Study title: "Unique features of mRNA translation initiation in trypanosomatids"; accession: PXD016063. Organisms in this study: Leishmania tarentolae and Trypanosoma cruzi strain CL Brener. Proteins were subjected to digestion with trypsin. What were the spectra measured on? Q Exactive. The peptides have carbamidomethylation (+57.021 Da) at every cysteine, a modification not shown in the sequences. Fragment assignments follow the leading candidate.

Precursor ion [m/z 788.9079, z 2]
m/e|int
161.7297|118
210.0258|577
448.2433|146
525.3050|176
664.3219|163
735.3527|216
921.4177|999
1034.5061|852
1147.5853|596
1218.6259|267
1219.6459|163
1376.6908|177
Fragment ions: 921.4177 (y9); 1034.5061 (y10); 1147.5853 (y11); 1218.6259 (y12); 735.3527 (y7); 1376.6908 (y14); 525.3050 (b6-H2O); 664.3219 (y6); 448.2433 (y4)
Peptide matches:
  VTGTALLDAATDEATK (99%)
Modifications: none
Calculated monoisotopic mass: 1575.7992 Da
Error: +1.3 ppm
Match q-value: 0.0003
Observed mass: 1575.801 Da